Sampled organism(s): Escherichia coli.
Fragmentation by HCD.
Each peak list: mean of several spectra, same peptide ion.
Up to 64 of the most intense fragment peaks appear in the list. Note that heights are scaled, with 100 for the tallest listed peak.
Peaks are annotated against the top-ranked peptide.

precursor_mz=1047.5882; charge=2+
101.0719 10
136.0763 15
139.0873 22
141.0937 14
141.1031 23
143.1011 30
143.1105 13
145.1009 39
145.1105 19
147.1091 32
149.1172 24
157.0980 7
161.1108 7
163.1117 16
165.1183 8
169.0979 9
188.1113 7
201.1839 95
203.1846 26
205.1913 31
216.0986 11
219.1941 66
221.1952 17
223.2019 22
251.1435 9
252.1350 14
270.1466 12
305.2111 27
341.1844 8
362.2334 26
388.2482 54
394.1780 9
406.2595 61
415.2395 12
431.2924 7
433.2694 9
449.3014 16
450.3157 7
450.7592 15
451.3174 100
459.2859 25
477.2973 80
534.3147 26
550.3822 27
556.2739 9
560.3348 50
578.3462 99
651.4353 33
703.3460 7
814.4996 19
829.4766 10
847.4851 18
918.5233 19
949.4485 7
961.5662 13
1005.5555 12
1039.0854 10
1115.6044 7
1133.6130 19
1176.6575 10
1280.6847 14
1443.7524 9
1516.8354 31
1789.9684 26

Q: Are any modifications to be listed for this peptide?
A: Yes. On the peptide: an iTRAQ 8-plex tag on the N-terminus and an iTRAQ 8-plex tag on K14.

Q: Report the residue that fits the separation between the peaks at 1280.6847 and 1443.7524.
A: The separation is 163.0677, consistent with tyrosine (Y) at residue mass 163.0633.

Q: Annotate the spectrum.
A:
| m/z | ion |
|---|---|
| 101.0719 | Q immonium |
| 136.0763 | Y immonium |
| 141.1031 | internal PA-28 |
| 169.0979 | internal PA |
| 216.0986 | internal SQ |
| 252.1350 | internal ATP-18 |
| 270.1466 | internal ATP |
| 305.2111 | whole tag |
| 341.1844 | internal ATPA |
| 406.2595 | b1 |
| 449.3014 | a2 |
| 451.3174 | y1 |
| 459.2859 | b2-18 |
| 477.2973 | b2 |
| 550.3822 | y2 |
| 556.2739 | internal PATASQ |
| 560.3348 | b3-18 |
| 578.3462 | b3 |
| 651.4353 | y3 |
| 814.4996 | y4 |
| 829.4766 | b6-18 |
| 847.4851 | b6 |
| 918.5233 | b7 |
| 961.5662 | y5 |
| 1005.5555 | b8 |
| 1039.0854 | prec-17^2+ |
| 1115.6044 | b9-18 |
| 1133.6130 | b9 |
| 1176.6575 | y7 |
| 1280.6847 | b10 |
| 1443.7524 | b11 |
| 1516.8354 | y11 |

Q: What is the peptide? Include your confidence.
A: [iTRAQ8plex]-TATPATASQFYTVK[iTRAQ8plex] (prob. 99%)

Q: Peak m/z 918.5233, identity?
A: The identity of the m/z 918.5233 peak is b7: the first 7 residues (TATPATA), charge 1+.

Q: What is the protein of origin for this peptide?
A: Potassium binding protein Kbp (kbp, P0ADE6), residues 89 to 102.

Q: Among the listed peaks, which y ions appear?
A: y1, y2, y3, y4, y5, y7 and y11.